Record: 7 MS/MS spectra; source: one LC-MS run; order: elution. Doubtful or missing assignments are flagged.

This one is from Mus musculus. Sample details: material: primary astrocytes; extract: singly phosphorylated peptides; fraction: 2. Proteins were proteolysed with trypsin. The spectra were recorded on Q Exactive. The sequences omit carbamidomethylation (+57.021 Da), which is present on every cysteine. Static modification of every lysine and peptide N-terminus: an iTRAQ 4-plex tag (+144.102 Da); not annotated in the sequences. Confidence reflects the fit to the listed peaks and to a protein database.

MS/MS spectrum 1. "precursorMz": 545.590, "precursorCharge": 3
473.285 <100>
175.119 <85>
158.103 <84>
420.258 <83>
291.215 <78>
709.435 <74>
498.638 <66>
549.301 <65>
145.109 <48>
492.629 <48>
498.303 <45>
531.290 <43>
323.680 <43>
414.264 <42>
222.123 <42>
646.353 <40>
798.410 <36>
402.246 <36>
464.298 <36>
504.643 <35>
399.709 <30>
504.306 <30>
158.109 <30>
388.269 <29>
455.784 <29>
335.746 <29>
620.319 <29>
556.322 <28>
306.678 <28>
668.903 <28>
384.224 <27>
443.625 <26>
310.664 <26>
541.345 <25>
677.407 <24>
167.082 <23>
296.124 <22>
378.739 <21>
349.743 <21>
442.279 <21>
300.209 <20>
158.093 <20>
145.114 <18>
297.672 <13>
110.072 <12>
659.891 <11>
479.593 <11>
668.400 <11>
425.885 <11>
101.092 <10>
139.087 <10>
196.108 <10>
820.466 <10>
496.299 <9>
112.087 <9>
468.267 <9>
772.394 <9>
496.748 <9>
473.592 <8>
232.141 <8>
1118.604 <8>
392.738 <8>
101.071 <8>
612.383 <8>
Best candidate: TLNM[+15.9949]TTS[+79.9663]PEEK - 0.45; else TLNM[+15.9949]T[+79.9663]TSPEEK - 0.35; else TLNM[+15.9949]TT[+79.9663]SPEEK - 0.15
Neutral mass: 1633.748 Da
Peak assignments, assuming the first:
473.285 <100> [b3]
175.119 <85> [?]
158.103 <84> [?]
420.258 <83> [y2]
291.215 <78> [y1]
709.435 <74> [?]
498.638 <66> [?]
549.301 <65> [y3]
145.109 <48> [intact tag]
492.629 <48> [?]
498.303 <45> [?]
531.290 <43> [y3-H2O]
323.680 <43> [y4++]
414.264 <42> [?]
222.123 <42> [?]
646.353 <40> [y4]
798.410 <36> [?]
402.246 <36> [y2-H2O]
464.298 <36> [?]
504.643 <35> [?]
399.709 <30> [?]
504.306 <30> [?]
158.109 <30> [?]
388.269 <29> [?]
455.784 <29> [?]
335.746 <29> [?]
620.319 <29> [b4]
556.322 <28> [b4-CH4SO]
306.678 <28> [?]
668.903 <28> [?]
384.224 <27> [?]
443.625 <26> [?]
310.664 <26> [?]
541.345 <25> [?]
677.407 <24> [?]
167.082 <23> [?]
296.124 <22> [?]
378.739 <21> [?]
349.743 <21> [?]
442.279 <21> [?]
300.209 <20> [?]
158.093 <20> [?]
145.114 <18> [?]
297.672 <13> [?]
110.072 <12> [?]
659.891 <11> [?]
479.593 <11> [?]
668.400 <11> [?]
425.885 <11> [?]
101.092 <10> [?]
139.087 <10> [?]
196.108 <10> [?]
820.466 <10> [?]
496.299 <9> [?]
112.087 <9> [?]
468.267 <9> [?]
772.394 <9> [?]
496.748 <9> [?]
473.592 <8> [?]
232.141 <8> [?]
1118.604 <8> [?]
392.738 <8> [?]
101.071 <8> [?]
612.383 <8> [?]

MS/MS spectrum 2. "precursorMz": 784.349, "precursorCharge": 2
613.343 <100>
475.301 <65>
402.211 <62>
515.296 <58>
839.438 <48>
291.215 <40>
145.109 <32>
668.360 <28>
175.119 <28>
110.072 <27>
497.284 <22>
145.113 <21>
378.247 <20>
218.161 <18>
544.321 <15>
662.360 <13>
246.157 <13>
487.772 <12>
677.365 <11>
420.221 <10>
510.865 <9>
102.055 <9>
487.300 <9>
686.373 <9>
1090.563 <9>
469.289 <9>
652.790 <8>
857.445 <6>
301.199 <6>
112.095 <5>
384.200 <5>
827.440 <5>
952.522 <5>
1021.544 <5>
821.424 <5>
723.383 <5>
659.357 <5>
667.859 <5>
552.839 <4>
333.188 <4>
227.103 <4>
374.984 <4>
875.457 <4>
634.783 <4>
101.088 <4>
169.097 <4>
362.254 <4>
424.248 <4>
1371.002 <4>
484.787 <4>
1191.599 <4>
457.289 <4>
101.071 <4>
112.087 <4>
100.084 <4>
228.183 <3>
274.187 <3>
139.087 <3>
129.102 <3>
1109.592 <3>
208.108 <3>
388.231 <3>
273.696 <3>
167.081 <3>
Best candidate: TSS[+79.9663]LPESS[+79.9663]PSK - 0.90; else TSSLPES[+79.9663]S[+79.9663]PSK - 0.05
Elemental formula: C54[13C]6H104N14[15N]2O28P2; Cleavages seen: 5 of 10; Neutral mass: 1566.683 Da; Order taken from the database: S3-S8
Peak assignments, assuming the first:
613.343 <100> [?]
475.301 <65> [y3]
402.211 <62> [b3-H3PO4]
515.296 <58> [b4-H3PO4]
839.438 <48> [?]
291.215 <40> [y1]
145.109 <32> [intact tag]
668.360 <28> [?]
175.119 <28> [?]
110.072 <27> [?]
497.284 <22> [?]
145.113 <21> [?]
378.247 <20> [y2]
218.161 <18> [a1]
544.321 <15> [y4-H3PO4]
662.360 <13> [?]
246.157 <13> [b1]
487.772 <12> [?]
677.365 <11> [?]
420.221 <10> [?]
510.865 <9> [?]
102.055 <9> [Imm-E]
487.300 <9> [?]
686.373 <9> [?]
1090.563 <9> [?]
469.289 <9> [?]
652.790 <8> [?]
857.445 <6> [y7-H3PO4]
301.199 <6> [?]
112.095 <5> [?]
384.200 <5> [?]
827.440 <5> [?]
952.522 <5> [?]
1021.544 <5> [?]
821.424 <5> [?]
723.383 <5> [?]
659.357 <5> [?]
667.859 <5> [?]
552.839 <4> [?]
333.188 <4> [b2]
227.103 <4> [?]
374.984 <4> [?]
875.457 <4> [?]
634.783 <4> [?]
101.088 <4> [?]
169.097 <4> [?]
362.254 <4> [?]
424.248 <4> [?]
1371.002 <4> [?]
484.787 <4> [?]
1191.599 <4> [?]
457.289 <4> [y3-H2O]
101.071 <4> [?]
112.087 <4> [?]
100.084 <4> [?]
228.183 <3> [?]
274.187 <3> [y1-NH3]
139.087 <3> [?]
129.102 <3> [?]
1109.592 <3> [?]
208.108 <3> [?]
388.231 <3> [?]
273.696 <3> [?]
167.081 <3> [?]

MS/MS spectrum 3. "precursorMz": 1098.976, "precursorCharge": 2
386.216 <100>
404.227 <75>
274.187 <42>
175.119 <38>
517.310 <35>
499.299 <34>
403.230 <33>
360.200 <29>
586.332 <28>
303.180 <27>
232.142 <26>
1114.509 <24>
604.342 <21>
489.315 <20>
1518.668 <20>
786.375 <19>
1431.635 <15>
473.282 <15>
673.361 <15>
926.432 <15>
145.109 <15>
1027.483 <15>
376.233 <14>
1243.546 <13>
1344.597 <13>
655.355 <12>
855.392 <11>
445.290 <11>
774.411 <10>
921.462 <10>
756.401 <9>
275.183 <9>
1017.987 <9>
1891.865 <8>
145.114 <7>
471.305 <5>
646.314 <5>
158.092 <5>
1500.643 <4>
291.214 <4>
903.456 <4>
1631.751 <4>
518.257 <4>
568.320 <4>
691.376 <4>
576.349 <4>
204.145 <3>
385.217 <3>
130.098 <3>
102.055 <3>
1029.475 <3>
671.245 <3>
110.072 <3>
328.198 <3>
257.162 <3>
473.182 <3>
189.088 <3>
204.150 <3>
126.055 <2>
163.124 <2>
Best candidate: SATLSSTES[+79.9663]TASGM[+15.9949]QDEVR - 0.40; else SATLSSTEST[+79.9663]ASGM[+15.9949]QDEVR - 0.30; else SATLSSTESTAS[+79.9663]GM[+15.9949]QDEVR - 0.25
Neutral mass: 2195.937 Da
Peak assignments, assuming the first:
386.216 <100> [b3-H2O]
404.227 <75> [b3]
274.187 <42> [y2]
175.119 <38> [y1]
517.310 <35> [b4]
499.299 <34> [b4-H2O]
403.230 <33> [y3]
360.200 <29> [?]
586.332 <28> [b5-H2O]
303.180 <27> [b2]
232.142 <26> [b1]
1114.509 <24> [?]
604.342 <21> [b5]
489.315 <20> [a4]
1518.668 <20> [?]
786.375 <19> [y7-CH4SO]
1431.635 <15> [?]
473.282 <15> [?]
673.361 <15> [b6-H2O]
926.432 <15> [?]
145.109 <15> [intact tag]
1027.483 <15> [?]
376.233 <14> [a3]
1243.546 <13> [?]
1344.597 <13> [?]
655.355 <12> [?]
855.392 <11> [?]
445.290 <11> [?]
774.411 <10> [b7-H2O]
921.462 <10> [b8]
756.401 <9> [?]
275.183 <9> [a2]
1017.987 <9> [?]
1891.865 <8> [?]
145.114 <7> [?]
471.305 <5> [?]
646.314 <5> [y5]
158.092 <5> [y1-NH3]
1500.643 <4> [?]
291.214 <4> [?]
903.456 <4> [b8-H2O]
1631.751 <4> [?]
518.257 <4> [y4]
568.320 <4> [?]
691.376 <4> [b6]
576.349 <4> [a5]
204.145 <3> [a1]
385.217 <3> [y3-H2O]
130.098 <3> [?]
102.055 <3> [Imm-E]
1029.475 <3> [?]
671.245 <3> [?]
110.072 <3> [?]
328.198 <3> [?]
257.162 <3> [y2-NH3]
473.182 <3> [?]
189.088 <3> [internal ST]
204.150 <3> [?]
126.055 <2> [?]
163.124 <2> [?]

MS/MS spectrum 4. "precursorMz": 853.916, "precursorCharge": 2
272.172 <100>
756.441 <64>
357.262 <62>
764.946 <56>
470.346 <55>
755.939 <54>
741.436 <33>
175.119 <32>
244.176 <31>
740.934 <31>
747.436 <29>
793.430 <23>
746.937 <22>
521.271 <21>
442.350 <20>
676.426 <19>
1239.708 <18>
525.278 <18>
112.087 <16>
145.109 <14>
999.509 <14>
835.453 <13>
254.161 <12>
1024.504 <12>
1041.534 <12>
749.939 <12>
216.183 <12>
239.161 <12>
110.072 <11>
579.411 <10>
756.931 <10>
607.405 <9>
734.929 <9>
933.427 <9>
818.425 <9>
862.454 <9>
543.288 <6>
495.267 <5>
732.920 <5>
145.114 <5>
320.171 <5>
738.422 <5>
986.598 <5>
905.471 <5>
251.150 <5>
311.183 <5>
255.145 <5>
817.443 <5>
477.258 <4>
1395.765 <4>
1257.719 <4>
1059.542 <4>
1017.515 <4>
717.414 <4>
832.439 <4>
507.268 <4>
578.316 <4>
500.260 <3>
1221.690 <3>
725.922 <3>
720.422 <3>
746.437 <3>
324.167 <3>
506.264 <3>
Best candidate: VLLHS[+79.9663]PGRPSS[+79.9663]PR - 0.95
Elemental formula: C65[13C]3H117N22[15N]O24P2; Cleavages seen: 7 of 12; Neutral mass: 1705.817 Da; Order taken from the database: P6-S11
Peak assignments:
272.172 <100> [y2]
756.441 <64> [?]
357.262 <62> [b2]
764.946 <56> [?]
470.346 <55> [b3]
755.939 <54> [?]
741.436 <33> [?]
175.119 <32> [y1]
244.176 <31> [b1]
740.934 <31> [?]
747.436 <29> [?]
793.430 <23> [?]
746.937 <22> [?]
521.271 <21> [?]
442.350 <20> [a3]
676.426 <19> [b5-H3PO4]
1239.708 <18> [?]
525.278 <18> [y5-H3PO4]
112.087 <16> [Imm-R-NH3]
145.109 <14> [intact tag]
999.509 <14> [?]
835.453 <13> [y8-H3PO4]
254.161 <12> [y2-H2O]
1024.504 <12> [?]
1041.534 <12> [?]
749.939 <12> [?]
216.183 <12> [a1]
239.161 <12> [?]
110.072 <11> [Imm-H]
579.411 <10> [a4]
756.931 <10> [?]
607.405 <9> [b4]
734.929 <9> [?]
933.427 <9> [y8]
818.425 <9> [?]
862.454 <9> [?]
543.288 <6> [?]
495.267 <5> [internal PGRPS]
732.920 <5> [?]
145.114 <5> [?]
320.171 <5> [?]
738.422 <5> [?]
986.598 <5> [b8-H3PO4]
905.471 <5> [?]
251.150 <5> [?]
311.183 <5> [internal PGR]
255.145 <5> [y2-NH3]
817.443 <5> [?]
477.258 <4> [?]
1395.765 <4> [?]
1257.719 <4> [?]
1059.542 <4> [?]
1017.515 <4> [?]
717.414 <4> [?]
832.439 <4> [?]
507.268 <4> [?]
578.316 <4> [?]
500.260 <3> [?]
1221.690 <3> [?]
725.922 <3> [?]
720.422 <3> [?]
746.437 <3> [?]
324.167 <3> [?]
506.264 <3> [?]

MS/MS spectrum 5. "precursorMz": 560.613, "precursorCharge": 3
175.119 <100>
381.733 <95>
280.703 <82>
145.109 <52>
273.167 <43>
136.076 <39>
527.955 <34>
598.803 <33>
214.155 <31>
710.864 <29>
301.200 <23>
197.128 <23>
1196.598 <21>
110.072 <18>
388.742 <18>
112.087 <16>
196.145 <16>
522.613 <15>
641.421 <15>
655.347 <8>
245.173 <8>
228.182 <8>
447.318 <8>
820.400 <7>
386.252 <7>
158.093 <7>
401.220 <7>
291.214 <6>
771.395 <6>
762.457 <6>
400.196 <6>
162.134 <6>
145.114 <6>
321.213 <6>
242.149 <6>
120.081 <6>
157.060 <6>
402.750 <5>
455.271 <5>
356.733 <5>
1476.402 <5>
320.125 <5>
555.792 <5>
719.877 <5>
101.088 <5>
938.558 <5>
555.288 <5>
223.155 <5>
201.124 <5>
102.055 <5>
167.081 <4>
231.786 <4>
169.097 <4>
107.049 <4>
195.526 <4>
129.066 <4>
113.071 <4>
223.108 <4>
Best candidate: QLSYS[+79.9663]DSDLKR - 0.60; else QLS[+79.9663]YSDSDLKR - 0.35
Neutral mass: 1678.817 Da
Peak assignments, assuming the first:
175.119 <100> [y1]
381.733 <95> [y5++]
280.703 <82> [y3++]
145.109 <52> [intact tag]
273.167 <43> [b1]
136.076 <39> [Imm-Y]
527.955 <34> [precursor-H3PO4+++]
598.803 <33> [y9-H3PO4++]
214.155 <31> [?]
710.864 <29> [?]
301.200 <23> [?]
197.128 <23> [?]
1196.598 <21> [y9-H3PO4]
110.072 <18> [?]
388.742 <18> [?]
112.087 <16> [Imm-R-NH3]
196.145 <16> [?]
522.613 <15> [?]
641.421 <15> [?]
655.347 <8> [y10-H3PO4++]
245.173 <8> [a1]
228.182 <8> [?]
447.318 <8> [y2]
820.400 <7> [b6-H3PO4]
386.252 <7> [b2]
158.093 <7> [y1-NH3]
401.220 <7> [?]
291.214 <6> [?]
771.395 <6> [?]
762.457 <6> [y5]
400.196 <6> [?]
162.134 <6> [?]
145.114 <6> [?]
321.213 <6> [?]
242.149 <6> [?]
120.081 <6> [?]
157.060 <6> [?]
402.750 <5> [?]
455.271 <5> [b3-H2O]
356.733 <5> [?]
1476.402 <5> [?]
320.125 <5> [?]
555.792 <5> [y8-H3PO4++ iso1]
719.877 <5> [?]
101.088 <5> [?]
938.558 <5> [?]
555.288 <5> [y8-H3PO4++]
223.155 <5> [?]
201.124 <5> [internal LS]
102.055 <5> [?]
167.081 <4> [?]
231.786 <4> [?]
169.097 <4> [?]
107.049 <4> [?]
195.526 <4> [?]
129.066 <4> [?]
113.071 <4> [?]
223.108 <4> [?]

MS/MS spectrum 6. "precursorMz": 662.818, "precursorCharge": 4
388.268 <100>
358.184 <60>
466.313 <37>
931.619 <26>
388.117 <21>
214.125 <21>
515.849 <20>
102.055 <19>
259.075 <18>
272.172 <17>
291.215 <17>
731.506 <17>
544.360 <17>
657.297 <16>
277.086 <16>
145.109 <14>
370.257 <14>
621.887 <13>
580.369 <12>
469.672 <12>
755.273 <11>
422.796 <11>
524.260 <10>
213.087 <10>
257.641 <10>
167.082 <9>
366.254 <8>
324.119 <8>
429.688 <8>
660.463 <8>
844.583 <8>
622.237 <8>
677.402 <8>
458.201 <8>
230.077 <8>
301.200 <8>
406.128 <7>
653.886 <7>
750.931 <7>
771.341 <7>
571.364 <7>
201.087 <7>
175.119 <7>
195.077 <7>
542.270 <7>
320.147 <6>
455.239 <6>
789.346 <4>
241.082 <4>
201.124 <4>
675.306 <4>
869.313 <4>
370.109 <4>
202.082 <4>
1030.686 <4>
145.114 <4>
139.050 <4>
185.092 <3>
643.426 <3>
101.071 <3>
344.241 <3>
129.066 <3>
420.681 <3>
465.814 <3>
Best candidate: SGS[+79.9663]PSDNSGAEEM[+15.9949]EVSLAKPK - 0.90; else S[+79.9663]GSPSDNSGAEEM[+15.9949]EVSLAKPK - 0.05
Elemental formula: C98[13C]9H179N27[15N]3O43PS; Cleavages seen: 11 of 20; Neutral mass: 2647.243 Da; Order taken from the database: S1-D6, S8-E12
Peak assignments, assuming the first:
388.268 <100> [y2]
358.184 <60> [b3-H3PO4]
466.313 <37> [y6++]
931.619 <26> [y6]
388.117 <21> [internal EEM[+15.9949]-H2O]
214.125 <21> [?]
515.849 <20> [y7++]
102.055 <19> [Imm-E]
259.075 <18> [internal EM[+15.9949]-H2O]
272.172 <17> [?]
291.215 <17> [y1]
731.506 <17> [y4]
544.360 <17> [internal SLAK]
657.297 <16> [b6-H3PO4]
277.086 <16> [internal EM[+15.9949]]
145.109 <14> [intact tag]
370.257 <14> [y2-H2O]
621.887 <13> [y9-CH4SO++]
580.369 <12> [y8++]
469.672 <12> [?]
755.273 <11> [b6]
422.796 <11> [y5++]
524.260 <10> [?]
213.087 <10> [?]
257.641 <10> [?]
167.082 <9> [internal PS-H2O]
366.254 <8> [y4++]
324.119 <8> [?]
429.688 <8> [?]
660.463 <8> [y3]
844.583 <8> [y5]
622.237 <8> [b5-H2O]
677.402 <8> [?]
458.201 <8> [?]
230.077 <8> [internal DN]
301.200 <8> [?]
406.128 <7> [internal EEM[+15.9949]]
653.886 <7> [y9++]
750.931 <7> [?]
771.341 <7> [b7-H3PO4]
571.364 <7> [y8-H2O++]
201.087 <7> [internal AE]
175.119 <7> [?]
195.077 <7> [?]
542.270 <7> [b5-H3PO4]
320.147 <6> [?]
455.239 <6> [b4-H3PO4]
789.346 <4> [?]
241.082 <4> [?]
201.124 <4> [internal SL]
675.306 <4> [?]
869.313 <4> [b7]
370.109 <4> [?]
202.082 <4> [internal NS]
1030.686 <4> [y7]
145.114 <4> [?]
139.050 <4> [?]
185.092 <3> [internal PS]
643.426 <3> [?]
101.071 <3> [internal GA-CO]
344.241 <3> [internal AK]
129.066 <3> [internal GA]
420.681 <3> [?]
465.814 <3> [?]

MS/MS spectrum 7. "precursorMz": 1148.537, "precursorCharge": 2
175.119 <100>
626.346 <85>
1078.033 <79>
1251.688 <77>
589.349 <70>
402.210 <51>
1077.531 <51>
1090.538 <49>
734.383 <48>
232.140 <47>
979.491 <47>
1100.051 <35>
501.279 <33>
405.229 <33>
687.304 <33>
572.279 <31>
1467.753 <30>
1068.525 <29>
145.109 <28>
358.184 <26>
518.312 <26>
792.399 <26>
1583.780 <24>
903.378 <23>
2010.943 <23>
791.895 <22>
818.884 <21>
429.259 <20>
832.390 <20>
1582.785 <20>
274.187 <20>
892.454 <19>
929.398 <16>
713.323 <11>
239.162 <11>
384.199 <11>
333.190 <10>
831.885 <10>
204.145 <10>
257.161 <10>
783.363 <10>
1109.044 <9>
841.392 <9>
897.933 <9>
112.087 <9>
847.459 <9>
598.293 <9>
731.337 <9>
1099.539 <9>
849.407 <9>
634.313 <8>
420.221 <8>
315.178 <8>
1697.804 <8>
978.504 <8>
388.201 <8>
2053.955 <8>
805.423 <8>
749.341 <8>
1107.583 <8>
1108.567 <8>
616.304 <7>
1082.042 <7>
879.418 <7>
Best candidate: STS[+79.9663]VDDTDKSSSEAIMVR - 0.95
Elemental formula: C84[13C]6H155N24[15N]2O39PS; Cleavages seen: 14 of 17; Neutral mass: 2295.059 Da; Order taken from the database: S3-V4, T7-D8, S12-E13
Peak assignments:
175.119 <100> [y1]
626.346 <85> [y10++]
1078.033 <79> [?]
1251.688 <77> [y10]
589.349 <70> [y5]
402.210 <51> [b3-H3PO4]
1077.531 <51> [?]
1090.538 <49> [?]
734.383 <48> [y12++]
232.140 <47> [b1]
979.491 <47> [y9]
1100.051 <35> [?]
501.279 <33> [b4-H3PO4]
405.229 <33> [y3]
687.304 <33> [?]
572.279 <31> [?]
1467.753 <30> [y12]
1068.525 <29> [?]
145.109 <28> [intact tag]
358.184 <26> [?]
518.312 <26> [y4]
792.399 <26> [y13++ iso1]
1583.780 <24> [y13 iso1]
903.378 <23> [?]
2010.943 <23> [?]
791.895 <22> [y13++]
818.884 <21> [?]
429.259 <20> [?]
832.390 <20> [b7-H3PO4]
1582.785 <20> [y13]
274.187 <20> [y2]
892.454 <19> [y8]
929.398 <16> [?]
713.323 <11> [?]
239.162 <11> [?]
384.199 <11> [?]
333.190 <10> [b2]
831.885 <10> [?]
204.145 <10> [a1]
257.161 <10> [y2-NH3]
783.363 <10> [?]
1109.044 <9> [?]
841.392 <9> [?]
897.933 <9> [?]
112.087 <9> [Imm-R-NH3]
847.459 <9> [?]
598.293 <9> [?]
731.337 <9> [b6-H3PO4]
1099.539 <9> [precursor-H3PO4++]
849.407 <9> [y14++]
634.313 <8> [?]
420.221 <8> [?]
315.178 <8> [b2-H2O]
1697.804 <8> [y14]
978.504 <8> [?]
388.201 <8> [y3-NH3]
2053.955 <8> [?]
805.423 <8> [y7]
749.341 <8> [?]
1107.583 <8> [?]
1108.567 <8> [?]
616.304 <7> [b5-H3PO4]
1082.042 <7> [?]
879.418 <7> [?]